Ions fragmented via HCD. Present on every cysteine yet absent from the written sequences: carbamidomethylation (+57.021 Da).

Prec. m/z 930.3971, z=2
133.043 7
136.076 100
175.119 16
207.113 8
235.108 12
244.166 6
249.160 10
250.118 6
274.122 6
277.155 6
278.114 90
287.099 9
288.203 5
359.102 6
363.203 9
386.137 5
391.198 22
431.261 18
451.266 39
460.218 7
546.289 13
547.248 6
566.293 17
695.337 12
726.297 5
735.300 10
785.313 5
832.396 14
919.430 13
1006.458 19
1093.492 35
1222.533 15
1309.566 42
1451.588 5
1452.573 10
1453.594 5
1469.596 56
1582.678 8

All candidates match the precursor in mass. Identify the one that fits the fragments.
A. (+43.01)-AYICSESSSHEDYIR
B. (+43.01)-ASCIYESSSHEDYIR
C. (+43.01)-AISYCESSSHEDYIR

The answer is A. The b and y ion matches total 18 for A, 12 for B and 12 for C.

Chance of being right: 0.99
Explained peaks: [(133.043, "Imm-C(cam)"), (136.076, "Imm-Y"), (175.119, "y1"), (249.160, "internal YI-28"), (250.118, "a2"), (274.122, "internal IC"), (277.155, "internal YI"), (278.114, "b2"), (288.203, "y2"), (363.203, "a3"), (391.198, "b3"), (451.266, "y3"), (460.218, "y7^2+"), (547.248, "y9^2+"), (566.293, "y4"), (695.337, "y5"), (726.297, "y12-18^2+"), (735.300, "y12^2+"), (832.396, "y6"), (919.430, "y7"), (1006.458, "y8"), (1093.492, "y9"), (1222.533, "y10"), (1309.566, "y11"), (1451.588, "y12-18"), (1452.573, "y12-17"), (1469.596, "y12"), (1582.678, "y13")]